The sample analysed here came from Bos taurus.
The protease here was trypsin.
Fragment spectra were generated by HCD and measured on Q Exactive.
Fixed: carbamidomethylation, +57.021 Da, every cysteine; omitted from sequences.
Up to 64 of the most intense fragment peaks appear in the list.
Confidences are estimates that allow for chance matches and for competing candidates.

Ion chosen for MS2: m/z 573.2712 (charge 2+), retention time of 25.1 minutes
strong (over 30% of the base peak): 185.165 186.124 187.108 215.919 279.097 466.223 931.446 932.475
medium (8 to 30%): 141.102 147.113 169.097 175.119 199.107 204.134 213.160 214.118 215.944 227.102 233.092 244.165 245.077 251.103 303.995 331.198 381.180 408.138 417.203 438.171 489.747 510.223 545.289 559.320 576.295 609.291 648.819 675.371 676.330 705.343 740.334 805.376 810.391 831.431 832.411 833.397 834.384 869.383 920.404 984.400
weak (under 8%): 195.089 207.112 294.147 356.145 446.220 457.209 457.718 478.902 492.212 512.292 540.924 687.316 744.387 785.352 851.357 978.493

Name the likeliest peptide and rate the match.
DVPEETVGDGK
Chance of being right: 0.99

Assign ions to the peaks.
[(147.113, "y1"), (186.124, "y2-18"), (187.108, "a2"), (204.134, "y2"), (294.147, "b3-18"), (356.145, "PEE internal"), (466.223, "y9(2+)"), (576.295, "y6"), (705.343, "y7"), (834.384, "y8"), (931.446, "y9")]
Apparently also in the isolation window: YDEMVESM[Oxidation]K/2 at m/z 574.24, with b2 279.097, y3 381.180, b3 408.138, y4 510.223, y5 609.291, y6 740.334, y8 984.400